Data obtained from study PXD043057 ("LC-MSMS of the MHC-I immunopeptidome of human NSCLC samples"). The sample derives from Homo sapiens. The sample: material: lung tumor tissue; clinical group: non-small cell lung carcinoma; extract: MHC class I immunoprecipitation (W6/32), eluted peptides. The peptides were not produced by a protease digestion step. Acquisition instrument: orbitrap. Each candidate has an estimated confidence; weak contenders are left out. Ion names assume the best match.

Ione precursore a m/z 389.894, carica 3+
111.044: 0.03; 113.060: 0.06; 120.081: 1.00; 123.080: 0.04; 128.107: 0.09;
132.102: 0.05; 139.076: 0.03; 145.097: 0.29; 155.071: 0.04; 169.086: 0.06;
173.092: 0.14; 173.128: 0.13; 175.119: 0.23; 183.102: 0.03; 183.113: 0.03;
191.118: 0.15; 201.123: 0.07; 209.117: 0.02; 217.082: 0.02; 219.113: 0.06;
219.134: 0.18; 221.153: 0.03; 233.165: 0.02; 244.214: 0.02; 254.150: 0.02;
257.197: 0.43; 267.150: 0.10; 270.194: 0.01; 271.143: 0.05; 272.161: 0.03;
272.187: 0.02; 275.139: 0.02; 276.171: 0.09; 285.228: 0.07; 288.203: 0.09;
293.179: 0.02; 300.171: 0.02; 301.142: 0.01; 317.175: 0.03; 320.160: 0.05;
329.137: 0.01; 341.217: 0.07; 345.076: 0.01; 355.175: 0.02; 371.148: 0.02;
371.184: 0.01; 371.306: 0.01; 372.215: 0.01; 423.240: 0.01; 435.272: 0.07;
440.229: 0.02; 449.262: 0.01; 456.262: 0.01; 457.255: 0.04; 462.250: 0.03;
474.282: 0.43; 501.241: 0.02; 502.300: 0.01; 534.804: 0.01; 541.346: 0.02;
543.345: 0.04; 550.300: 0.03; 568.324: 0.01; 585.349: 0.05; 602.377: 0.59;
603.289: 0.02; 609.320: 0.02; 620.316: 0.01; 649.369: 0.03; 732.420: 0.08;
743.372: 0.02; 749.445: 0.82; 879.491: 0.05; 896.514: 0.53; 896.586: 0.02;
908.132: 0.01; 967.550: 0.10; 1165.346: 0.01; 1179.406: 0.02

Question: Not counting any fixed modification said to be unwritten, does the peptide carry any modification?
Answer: Nope.

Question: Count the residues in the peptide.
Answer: 9 residues.

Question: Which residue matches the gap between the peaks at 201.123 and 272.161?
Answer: Spacing 71.038 -> alanine (A), residue mass 71.037.

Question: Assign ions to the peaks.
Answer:
  120.08 Imm-F
  145.10 int(TA-CO)
  173.09 int(TA)
  173.13 a2
  175.12 y1
  183.11 b2-H2O
  191.12 int(AF-CO)
  201.12 b2
  219.11 int(AF)
  254.15 b3-H2O
  270.19 y2-H2O
  272.16 b3
  276.17 int(FK)
  288.20 y2
  293.18 y4-NH3²⁺
  300.17 int(WL)
  320.16 int(TAF)
  423.24 int(FFK)
  457.26 y3-NH3
  462.25 int(FKW)
  474.28 y3
  534.80 y8²⁺
  585.35 y4-NH3
  602.38 y4
  609.32 int(FFKW)
  732.42 y5-NH3
  749.45 y5
  879.49 y6-NH3
  896.51 y6
  967.55 y7

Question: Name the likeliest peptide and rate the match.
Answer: VTAFFKWLR
Confidence in the match: 0.99

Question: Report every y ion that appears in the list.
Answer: y1, y2, y3, y4, y5, y6, y7 and y8.

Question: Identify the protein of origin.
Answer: Eukaryotic translation initiation factor 4 gamma 1 (EIF4G1, Q04637), residues 1582 to 1590.

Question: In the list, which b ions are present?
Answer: b2 and b3.